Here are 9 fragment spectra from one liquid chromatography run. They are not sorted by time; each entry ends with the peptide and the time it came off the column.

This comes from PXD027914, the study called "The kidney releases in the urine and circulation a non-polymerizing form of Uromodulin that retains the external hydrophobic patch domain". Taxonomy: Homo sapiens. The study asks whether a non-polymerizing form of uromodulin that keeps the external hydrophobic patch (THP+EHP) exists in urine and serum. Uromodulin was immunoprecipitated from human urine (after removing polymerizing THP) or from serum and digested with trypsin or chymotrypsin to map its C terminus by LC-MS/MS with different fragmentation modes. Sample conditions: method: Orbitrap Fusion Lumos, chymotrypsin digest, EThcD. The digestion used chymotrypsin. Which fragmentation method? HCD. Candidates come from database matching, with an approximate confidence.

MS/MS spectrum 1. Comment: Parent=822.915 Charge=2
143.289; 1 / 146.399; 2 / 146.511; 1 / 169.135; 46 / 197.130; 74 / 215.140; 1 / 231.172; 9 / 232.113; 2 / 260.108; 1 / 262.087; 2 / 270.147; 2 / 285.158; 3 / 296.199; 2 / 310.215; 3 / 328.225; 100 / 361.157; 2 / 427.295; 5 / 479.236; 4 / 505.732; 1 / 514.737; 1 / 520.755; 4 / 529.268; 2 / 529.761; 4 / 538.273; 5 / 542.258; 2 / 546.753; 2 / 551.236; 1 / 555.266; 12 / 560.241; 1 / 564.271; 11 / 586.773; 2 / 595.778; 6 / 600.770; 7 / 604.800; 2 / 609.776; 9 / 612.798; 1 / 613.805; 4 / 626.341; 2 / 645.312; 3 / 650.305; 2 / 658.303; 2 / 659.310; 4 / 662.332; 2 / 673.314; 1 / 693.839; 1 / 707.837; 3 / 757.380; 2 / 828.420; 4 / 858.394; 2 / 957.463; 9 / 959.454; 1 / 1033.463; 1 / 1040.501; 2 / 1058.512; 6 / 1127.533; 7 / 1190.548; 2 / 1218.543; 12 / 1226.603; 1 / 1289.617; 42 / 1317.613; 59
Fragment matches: 231.172 y2, 328.225 y3, 427.295 y4, 285.158 b3, 626.341 b7, 757.380 b8, 828.420 b9, 957.463 b10, 479.236 b10²⁺, 1058.512 b11, 529.761 b11²⁺, 1218.543 b12, 609.776 b12²⁺, 1317.613 b13, 659.310 b13²⁺, 707.837 b14²⁺, 310.215 y3-H2O, 1040.501 b11-H2O, 520.755 b11-H2O²⁺, 600.770 b12-H2O²⁺, 650.305 b13-H2O²⁺, 1190.548 a12, 1289.617 a13, 169.135 internal VP-CO, 197.130 internal VP, 232.113 internal C(cam)V-CO, 260.108 internal C(cam)V, 262.087 internal TC(cam), 296.199 internal VPV, 361.157 internal TC(cam)V
Candidate peptides:
#1 VGQGGARMAETC(cam)VPVL: 0.99
Elution time: 67.2 minutes

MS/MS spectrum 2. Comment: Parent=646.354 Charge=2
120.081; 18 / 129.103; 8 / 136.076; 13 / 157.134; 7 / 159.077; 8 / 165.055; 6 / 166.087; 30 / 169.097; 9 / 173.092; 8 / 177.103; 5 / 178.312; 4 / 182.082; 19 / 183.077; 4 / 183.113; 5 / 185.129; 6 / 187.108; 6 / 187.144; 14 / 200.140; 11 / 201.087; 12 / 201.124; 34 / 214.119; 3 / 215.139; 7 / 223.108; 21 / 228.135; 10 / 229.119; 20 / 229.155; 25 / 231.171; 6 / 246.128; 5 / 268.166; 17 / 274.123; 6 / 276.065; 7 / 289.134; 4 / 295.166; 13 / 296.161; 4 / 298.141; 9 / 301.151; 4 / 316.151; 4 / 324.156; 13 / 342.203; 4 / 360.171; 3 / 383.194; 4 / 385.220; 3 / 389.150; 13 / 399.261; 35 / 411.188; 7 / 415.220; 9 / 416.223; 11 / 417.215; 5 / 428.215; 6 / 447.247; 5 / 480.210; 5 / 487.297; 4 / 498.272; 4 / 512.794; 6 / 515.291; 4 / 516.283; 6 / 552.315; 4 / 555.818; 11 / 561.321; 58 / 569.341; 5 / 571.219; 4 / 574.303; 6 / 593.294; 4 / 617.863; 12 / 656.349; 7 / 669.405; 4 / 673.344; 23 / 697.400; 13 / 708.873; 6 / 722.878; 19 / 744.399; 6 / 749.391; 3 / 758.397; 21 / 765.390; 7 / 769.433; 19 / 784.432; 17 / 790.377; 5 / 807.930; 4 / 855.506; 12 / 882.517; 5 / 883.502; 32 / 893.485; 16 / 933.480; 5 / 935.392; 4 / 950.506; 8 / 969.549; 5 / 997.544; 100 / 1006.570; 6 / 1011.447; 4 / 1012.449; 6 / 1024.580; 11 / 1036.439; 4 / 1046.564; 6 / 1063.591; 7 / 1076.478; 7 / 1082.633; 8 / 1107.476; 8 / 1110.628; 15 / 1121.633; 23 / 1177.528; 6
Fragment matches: 182.082 y1, 295.166 y2, 950.506 y9, 1063.591 y10, 229.119 b2, 342.203 b3, 569.341 b5, 697.400 b7, 784.432 b8, 883.502 b9, 997.544 b10, 1110.628 b11, 555.818 b11²⁺, 933.480 y9-NH3, 1046.564 y10-NH3, 552.315 b5-NH3, 201.124 a2, 669.405 a7, 855.506 a9, 969.549 a10, 1082.633 a11, 301.151 internal SVN, 136.076 imm Y
Candidate peptides:
#1 DILARGASVNLY: 0.99
Elution time: 82.5 minutes

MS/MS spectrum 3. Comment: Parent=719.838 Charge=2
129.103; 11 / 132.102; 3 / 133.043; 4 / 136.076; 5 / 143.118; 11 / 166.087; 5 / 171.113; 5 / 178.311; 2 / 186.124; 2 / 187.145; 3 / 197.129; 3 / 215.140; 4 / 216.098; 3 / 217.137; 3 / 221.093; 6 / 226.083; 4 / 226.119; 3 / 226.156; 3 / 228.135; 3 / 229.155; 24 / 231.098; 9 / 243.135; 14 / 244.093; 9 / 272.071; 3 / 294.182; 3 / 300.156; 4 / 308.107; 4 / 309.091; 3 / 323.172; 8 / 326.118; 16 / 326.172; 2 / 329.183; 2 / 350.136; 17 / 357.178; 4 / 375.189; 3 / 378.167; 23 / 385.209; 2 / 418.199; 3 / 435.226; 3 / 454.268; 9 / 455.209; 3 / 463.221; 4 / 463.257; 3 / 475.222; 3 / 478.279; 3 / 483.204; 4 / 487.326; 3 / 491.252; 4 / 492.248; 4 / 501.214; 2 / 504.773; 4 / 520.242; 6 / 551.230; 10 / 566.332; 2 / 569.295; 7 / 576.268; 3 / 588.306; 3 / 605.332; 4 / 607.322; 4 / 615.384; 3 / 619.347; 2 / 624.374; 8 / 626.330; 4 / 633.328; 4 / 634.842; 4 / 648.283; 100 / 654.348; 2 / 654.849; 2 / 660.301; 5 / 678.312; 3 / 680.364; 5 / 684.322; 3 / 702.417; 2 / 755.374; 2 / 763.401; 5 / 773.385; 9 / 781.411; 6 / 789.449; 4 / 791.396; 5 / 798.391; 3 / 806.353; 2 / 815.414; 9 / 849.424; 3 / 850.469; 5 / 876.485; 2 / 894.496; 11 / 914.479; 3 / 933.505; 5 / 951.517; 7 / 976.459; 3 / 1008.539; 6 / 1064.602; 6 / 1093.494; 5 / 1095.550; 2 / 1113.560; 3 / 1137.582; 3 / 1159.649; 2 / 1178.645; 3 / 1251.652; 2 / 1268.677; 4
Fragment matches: 166.087 y1, 326.118 y2, 551.230 y4, 648.283 y5, 806.353 y7, 976.459 y9, 221.093 b2, 350.136 b3, 463.221 b4, 520.242 b5, 633.328 b6, 791.396 b8, 1113.560 b11, 308.107 y2-H2O, 773.385 b8-H2O, 1095.550 b11-H2O, 435.226 a4, 492.248 a5, 605.332 a6, 763.401 a8, 228.135 internal GIG, 300.156 internal GEI, 323.172 internal PPQ, 329.183 internal GIGT, 357.178 internal GEIG, 483.204 internal PPQC(cam), 133.043 imm C(cam), 136.076 imm Y
Candidate peptides:
#1 YGEIGIGTPPQC(cam)F: 0.99
Elution time: 102.2 minutes

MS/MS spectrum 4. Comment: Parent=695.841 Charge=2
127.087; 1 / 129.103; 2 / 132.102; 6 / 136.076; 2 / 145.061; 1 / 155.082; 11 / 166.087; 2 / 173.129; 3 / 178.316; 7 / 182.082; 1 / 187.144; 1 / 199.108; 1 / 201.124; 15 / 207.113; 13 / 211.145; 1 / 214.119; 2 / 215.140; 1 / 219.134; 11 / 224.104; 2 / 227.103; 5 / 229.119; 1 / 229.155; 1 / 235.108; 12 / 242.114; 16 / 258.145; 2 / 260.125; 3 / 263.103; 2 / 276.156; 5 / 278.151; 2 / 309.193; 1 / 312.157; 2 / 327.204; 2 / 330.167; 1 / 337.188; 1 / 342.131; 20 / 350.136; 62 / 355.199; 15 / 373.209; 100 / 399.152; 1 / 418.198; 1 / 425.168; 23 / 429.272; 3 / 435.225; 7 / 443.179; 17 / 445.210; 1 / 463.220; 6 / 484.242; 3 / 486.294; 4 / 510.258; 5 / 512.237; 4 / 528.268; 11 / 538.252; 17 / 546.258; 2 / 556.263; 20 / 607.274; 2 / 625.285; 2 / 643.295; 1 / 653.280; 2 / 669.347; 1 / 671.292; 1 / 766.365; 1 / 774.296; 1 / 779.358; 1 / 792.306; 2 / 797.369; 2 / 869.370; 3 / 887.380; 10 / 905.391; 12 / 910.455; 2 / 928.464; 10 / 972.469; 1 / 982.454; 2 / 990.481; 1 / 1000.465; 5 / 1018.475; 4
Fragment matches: 132.102 y1, 219.134 y2, 276.156 y3, 373.209 y4, 486.294 y5, 928.464 y9, 235.108 b2, 350.136 b3, 463.220 b4, 905.391 b8, 1018.475 b9, 201.124 y2-H2O, 258.145 y3-H2O, 355.199 y4-H2O, 910.455 y9-H2O, 445.210 b4-H2O, 887.380 b8-H2O, 1000.465 b9-H2O, 207.113 a2, 435.225 a4, 990.481 a9, 127.087 internal PG-CO, 145.061 internal GS, 155.082 internal PG, 187.144 internal TI-CO, 199.108 internal PE-CO, 211.145 internal IP, 215.140 internal TI, 224.104 internal PGS-H2O, 227.103 internal PE, 229.119 internal DI, 242.114 internal PGS, 263.103 internal FD, 312.157 internal DTI-H2O, 330.167 internal DTI, 342.131 internal PED, 443.179 internal PEDT, 556.263 internal PEDTI
Candidate peptides:
#1 SFDIPEDTIPGSL: 0.99
Elution time: 127.4 minutes

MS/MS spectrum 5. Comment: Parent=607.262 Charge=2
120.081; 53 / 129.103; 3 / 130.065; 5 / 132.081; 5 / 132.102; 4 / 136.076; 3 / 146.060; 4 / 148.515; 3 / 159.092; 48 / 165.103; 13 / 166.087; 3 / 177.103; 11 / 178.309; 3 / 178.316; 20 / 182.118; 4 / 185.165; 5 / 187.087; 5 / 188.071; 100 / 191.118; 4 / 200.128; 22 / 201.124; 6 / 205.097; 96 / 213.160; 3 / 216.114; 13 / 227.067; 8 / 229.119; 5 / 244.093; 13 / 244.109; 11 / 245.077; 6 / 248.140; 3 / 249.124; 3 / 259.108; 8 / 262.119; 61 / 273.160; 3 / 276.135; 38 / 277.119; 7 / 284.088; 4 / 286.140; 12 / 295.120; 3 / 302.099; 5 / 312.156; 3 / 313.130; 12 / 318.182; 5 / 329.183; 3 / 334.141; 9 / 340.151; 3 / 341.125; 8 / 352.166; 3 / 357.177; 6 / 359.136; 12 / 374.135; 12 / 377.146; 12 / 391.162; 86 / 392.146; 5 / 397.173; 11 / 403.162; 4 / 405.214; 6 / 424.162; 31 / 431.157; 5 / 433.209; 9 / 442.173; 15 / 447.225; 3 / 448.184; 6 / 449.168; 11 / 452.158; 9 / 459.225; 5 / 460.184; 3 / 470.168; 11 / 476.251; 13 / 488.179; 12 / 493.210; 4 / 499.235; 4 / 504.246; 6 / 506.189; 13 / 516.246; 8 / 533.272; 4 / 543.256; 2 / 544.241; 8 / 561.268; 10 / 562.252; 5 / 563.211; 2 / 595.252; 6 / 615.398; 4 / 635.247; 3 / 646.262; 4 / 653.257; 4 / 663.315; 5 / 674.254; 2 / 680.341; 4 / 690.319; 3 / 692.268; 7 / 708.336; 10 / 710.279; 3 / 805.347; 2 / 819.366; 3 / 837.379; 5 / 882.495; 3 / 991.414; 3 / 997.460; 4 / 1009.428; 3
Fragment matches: 205.097 y1, 262.119 y2, 377.146 y3, 506.189 y4, 653.257 y5, 710.279 y6, 276.135 b2, 391.162 b3, 504.246 b4, 561.268 b5, 708.336 b6, 837.379 b7, 1009.428 b9, 187.087 y1-H2O, 244.109 y2-H2O, 359.136 y3-H2O, 488.179 y4-H2O, 635.247 y5-H2O, 692.268 y6-H2O, 805.347 y7-H2O, 259.108 b2-NH3, 374.135 b3-NH3, 543.256 b5-H2O, 544.241 b5-NH3, 690.319 b6-H2O, 819.366 b7-H2O, 991.414 b9-H2O, 248.140 a2, 476.251 a4, 533.272 a5, 680.341 a6, 201.124 internal DI-CO, 227.067 internal ED-H2O, 229.119 internal DI, 244.093 internal QD, 245.077 internal ED, 249.124 internal FE-CO, 277.119 internal FE, 284.088 internal EDG-H2O, 286.140 internal DIG, 302.099 internal EDG, 318.182 internal IGF, 334.141 internal GFE, 357.177 internal QDI, 392.146 internal FED, 433.209 internal DIGF, 447.225 internal IGFE, 449.168 internal GFED, 120.081 imm F, 159.092 imm W
Candidate peptides:
#1 FQDIGFEDGW: 0.99
Elution time: 123.8 minutes

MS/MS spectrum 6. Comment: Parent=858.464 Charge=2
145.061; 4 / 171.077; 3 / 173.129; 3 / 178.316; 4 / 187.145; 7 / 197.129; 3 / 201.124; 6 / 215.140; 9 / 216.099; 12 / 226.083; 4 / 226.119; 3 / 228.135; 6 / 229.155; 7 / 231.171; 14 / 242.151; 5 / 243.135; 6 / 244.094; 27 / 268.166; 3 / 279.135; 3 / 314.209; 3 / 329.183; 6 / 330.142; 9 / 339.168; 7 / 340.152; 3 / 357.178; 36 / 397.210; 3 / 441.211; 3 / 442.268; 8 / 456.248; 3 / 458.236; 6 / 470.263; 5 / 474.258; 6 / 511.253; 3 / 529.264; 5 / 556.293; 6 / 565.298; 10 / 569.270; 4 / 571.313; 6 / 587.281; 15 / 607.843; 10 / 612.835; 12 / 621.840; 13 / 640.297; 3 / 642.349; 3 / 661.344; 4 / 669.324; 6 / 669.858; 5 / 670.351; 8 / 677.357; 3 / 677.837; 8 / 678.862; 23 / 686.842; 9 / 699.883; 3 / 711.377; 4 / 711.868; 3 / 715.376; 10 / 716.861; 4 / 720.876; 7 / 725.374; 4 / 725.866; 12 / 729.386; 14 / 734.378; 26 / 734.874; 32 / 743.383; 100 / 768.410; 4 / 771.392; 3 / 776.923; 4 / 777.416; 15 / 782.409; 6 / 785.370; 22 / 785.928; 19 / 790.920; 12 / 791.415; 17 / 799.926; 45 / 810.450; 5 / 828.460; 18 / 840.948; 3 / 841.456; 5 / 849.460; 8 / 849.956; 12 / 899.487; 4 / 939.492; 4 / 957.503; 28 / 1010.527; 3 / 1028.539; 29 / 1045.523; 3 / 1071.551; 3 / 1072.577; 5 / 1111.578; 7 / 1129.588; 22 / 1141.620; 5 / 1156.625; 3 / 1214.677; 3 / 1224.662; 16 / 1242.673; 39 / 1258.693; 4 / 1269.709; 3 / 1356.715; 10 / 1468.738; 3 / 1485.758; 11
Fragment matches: 231.171 y2, 474.258 y4, 1258.693 y11, 145.061 b2, 216.099 b3, 330.142 b4, 458.236 b5, 587.281 b6, 715.376 b7, 828.460 b8, 957.503 b9, 1028.539 b10, 1129.588 b11, 565.298 b11²⁺, 1242.673 b12, 621.840 b12²⁺, 1356.715 b13, 678.862 b13²⁺, 1485.758 b14, 743.383 b14²⁺, 799.926 b15²⁺, 456.248 y4-H2O, 441.211 b5-NH3, 569.270 b6-H2O, 810.450 b8-H2O, 939.492 b9-H2O, 1010.527 b10-H2O, 1111.578 b11-H2O, 556.293 b11-H2O²⁺, 1224.662 b12-H2O, 612.835 b12-H2O²⁺, 669.858 b13-H2O²⁺, 670.351 b13-NH3²⁺, 1468.738 b14-NH3, 734.378 b14-H2O²⁺, 734.874 b14-NH3²⁺, 790.920 b15-H2O²⁺, 791.415 b15-NH3²⁺, 1214.677 a12, 849.460 precursor-H2O²⁺, 849.956 precursor-NH3²⁺, 187.145 internal TI-CO, 197.129 internal TI-H2O, 215.140 internal TI, 226.083 internal NE-H2O, 228.135 internal IN, 243.135 internal LE, 244.094 internal NE, 329.183 internal TIN, 339.168 internal INE-H2O, 357.178 internal INE, 442.268 internal KLEA, 470.263 internal INEL
Candidate peptides:
#1 SGANKEKLEATINELV: 0.99
Elution time: 77.1 minutes

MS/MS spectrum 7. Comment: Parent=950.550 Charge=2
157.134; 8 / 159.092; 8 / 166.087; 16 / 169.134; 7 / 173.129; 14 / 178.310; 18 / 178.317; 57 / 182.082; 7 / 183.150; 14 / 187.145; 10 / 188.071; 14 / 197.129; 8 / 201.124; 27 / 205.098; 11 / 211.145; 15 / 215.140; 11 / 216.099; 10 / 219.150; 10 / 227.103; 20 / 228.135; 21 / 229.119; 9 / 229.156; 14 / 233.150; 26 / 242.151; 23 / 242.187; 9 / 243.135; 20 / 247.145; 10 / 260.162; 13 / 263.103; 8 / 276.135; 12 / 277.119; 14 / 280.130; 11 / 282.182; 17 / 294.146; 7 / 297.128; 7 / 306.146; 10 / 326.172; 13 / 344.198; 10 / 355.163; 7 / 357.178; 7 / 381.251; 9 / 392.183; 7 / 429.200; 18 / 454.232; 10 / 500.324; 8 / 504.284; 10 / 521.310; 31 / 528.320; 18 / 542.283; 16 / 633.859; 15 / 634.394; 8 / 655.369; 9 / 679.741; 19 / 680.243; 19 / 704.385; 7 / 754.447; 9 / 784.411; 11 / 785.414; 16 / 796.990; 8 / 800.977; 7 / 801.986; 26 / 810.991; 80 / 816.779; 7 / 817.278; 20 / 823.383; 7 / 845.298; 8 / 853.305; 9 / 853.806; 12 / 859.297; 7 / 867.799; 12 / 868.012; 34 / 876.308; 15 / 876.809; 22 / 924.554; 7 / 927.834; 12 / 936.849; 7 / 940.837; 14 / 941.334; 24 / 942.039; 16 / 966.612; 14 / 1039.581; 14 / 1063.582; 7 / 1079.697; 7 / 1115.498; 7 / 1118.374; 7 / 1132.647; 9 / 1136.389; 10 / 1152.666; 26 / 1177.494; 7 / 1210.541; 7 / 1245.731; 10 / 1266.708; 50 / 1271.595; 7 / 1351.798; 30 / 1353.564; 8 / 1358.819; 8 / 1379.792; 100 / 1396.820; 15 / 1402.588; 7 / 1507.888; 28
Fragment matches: 166.087 y1, 280.130 y2, 521.310 y4, 634.394 y5, 1132.647 y9, 1245.731 y10, 1358.819 y11, 800.977 y13²⁺, 429.200 b4, 542.283 b5, 655.369 b6, 924.554 b8, 1039.581 b9, 1152.666 b10, 1266.708 b11, 633.859 b11²⁺, 1379.792 b12, 1507.888 b13, 754.447 b13²⁺, 810.991 b14²⁺, 868.012 b15²⁺, 263.103 y2-NH3, 504.284 y4-NH3, 801.986 b14-H2O²⁺, 157.134 a2, 1351.798 a12, 942.039 precursor-NH3²⁺
Candidate peptides:
#1 LADEIIIRDLNIKINF: 0.99
Elution time: 149.6 minutes

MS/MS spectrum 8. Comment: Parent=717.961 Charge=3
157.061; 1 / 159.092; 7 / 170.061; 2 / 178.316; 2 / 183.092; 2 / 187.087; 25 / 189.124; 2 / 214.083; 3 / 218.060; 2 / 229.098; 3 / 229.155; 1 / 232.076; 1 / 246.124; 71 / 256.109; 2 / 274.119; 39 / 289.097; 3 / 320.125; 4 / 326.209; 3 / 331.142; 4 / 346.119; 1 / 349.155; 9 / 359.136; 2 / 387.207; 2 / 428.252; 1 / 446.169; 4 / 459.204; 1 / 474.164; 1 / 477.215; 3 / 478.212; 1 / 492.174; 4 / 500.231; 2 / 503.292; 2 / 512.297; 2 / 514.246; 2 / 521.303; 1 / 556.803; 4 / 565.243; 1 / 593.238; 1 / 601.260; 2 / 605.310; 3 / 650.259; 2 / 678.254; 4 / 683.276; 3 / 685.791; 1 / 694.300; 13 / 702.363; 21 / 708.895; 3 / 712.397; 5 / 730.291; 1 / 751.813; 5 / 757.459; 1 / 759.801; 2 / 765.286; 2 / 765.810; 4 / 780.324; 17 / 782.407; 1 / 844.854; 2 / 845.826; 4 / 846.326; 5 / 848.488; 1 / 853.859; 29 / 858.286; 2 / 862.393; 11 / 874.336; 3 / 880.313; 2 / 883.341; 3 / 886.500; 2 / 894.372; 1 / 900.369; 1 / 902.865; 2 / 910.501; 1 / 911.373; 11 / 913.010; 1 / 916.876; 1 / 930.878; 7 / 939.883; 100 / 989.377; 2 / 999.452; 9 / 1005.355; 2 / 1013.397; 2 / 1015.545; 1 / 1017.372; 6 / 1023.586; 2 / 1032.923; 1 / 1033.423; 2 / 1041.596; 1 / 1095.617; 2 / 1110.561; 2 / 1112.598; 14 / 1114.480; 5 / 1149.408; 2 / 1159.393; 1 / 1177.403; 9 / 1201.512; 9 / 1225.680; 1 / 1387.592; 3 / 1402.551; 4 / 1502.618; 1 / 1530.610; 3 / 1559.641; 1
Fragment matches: 189.124 y2, 349.155 y3, 477.215 y5, 605.310 y6, 702.363 y7, 862.393 y8, 999.452 y9, 500.231 y9²⁺, 1114.480 y10, 1201.512 y11, 601.260 y11²⁺, 1387.592 y12, 694.300 y12²⁺, 1502.618 y13, 751.813 y13²⁺, 1559.641 y14, 780.324 y14²⁺, 853.859 y15²⁺, 911.373 y16²⁺, 939.883 y17²⁺, 1032.923 y18²⁺, 274.119 b2, 331.142 b3, 446.169 b4, 593.238 b5, 650.259 b6, 765.286 b7, 685.791 y12-NH3²⁺, 844.854 y15-H2O²⁺, 902.865 y16-NH3²⁺, 930.878 y17-H2O²⁺, 256.109 b2-H2O, 246.124 a2, 565.243 a5, 218.060 internal C(cam)G, 232.076 internal AC(cam), 289.097 internal GAC(cam), 320.125 internal GDF, 346.119 internal GAC(cam)G, 359.136 internal WGD, 514.246 internal PKGAC(cam), 159.092 imm W, 1033.423 y18²⁺ iso1
Candidate peptides:
#1 SWGDFGDWSDHC(cam)PKGAC(cam)GL: 0.99
Elution time: 97.4 minutes

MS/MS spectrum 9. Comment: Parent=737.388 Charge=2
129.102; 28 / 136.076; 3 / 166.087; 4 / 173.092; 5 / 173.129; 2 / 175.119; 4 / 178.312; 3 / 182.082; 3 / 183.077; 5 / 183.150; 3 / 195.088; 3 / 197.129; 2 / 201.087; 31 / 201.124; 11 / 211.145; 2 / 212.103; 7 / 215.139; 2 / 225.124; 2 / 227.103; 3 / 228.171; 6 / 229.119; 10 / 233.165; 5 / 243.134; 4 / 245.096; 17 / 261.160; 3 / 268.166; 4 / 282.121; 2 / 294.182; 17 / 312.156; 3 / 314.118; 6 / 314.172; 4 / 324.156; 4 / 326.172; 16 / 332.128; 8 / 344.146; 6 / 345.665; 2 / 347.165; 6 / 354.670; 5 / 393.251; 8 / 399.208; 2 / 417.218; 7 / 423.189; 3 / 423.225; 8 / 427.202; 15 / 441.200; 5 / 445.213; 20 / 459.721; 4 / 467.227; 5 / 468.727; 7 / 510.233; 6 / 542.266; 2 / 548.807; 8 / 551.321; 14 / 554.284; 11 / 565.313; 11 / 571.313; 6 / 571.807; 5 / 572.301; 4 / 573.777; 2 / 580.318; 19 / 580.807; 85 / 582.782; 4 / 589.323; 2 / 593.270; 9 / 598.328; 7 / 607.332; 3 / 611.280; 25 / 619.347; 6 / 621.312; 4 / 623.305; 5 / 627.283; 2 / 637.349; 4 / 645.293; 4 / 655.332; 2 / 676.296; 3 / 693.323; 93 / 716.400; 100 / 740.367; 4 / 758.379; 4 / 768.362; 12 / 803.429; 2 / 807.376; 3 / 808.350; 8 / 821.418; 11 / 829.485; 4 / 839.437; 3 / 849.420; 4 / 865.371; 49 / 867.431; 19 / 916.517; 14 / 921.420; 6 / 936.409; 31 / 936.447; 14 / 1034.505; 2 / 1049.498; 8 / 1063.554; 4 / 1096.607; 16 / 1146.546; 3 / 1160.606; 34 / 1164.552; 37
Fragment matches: 166.087 y1, 294.182 y2, 393.251 y3, 619.347 y5, 716.400 y6, 829.485 y7, 916.517 y8, 1063.554 y9, 1160.606 y10, 580.807 y10²⁺, 637.349 y11²⁺, 201.087 b2, 314.172 b3, 645.293 b6, 758.379 b7, 1096.607 y10-CH4SO, 548.807 y10-CH4SO²⁺, 571.807 y10-H2O²⁺, 183.077 b2-H2O, 627.283 b6-H2O, 740.367 b7-H2O, 173.092 a2, 314.118 internal PM(ox)S-H2O, 324.156 internal PPE, 326.172 internal PEV, 332.128 internal PM(ox)S, 423.225 internal PPEV, 445.213 internal IPM(ox)S, 542.266 internal PM(ox)SIP, 551.321 internal PPEVK
Candidate peptides:
#1 EAIPM(ox)SIPPEVKF: 0.99
Elution time: 93.6 minutes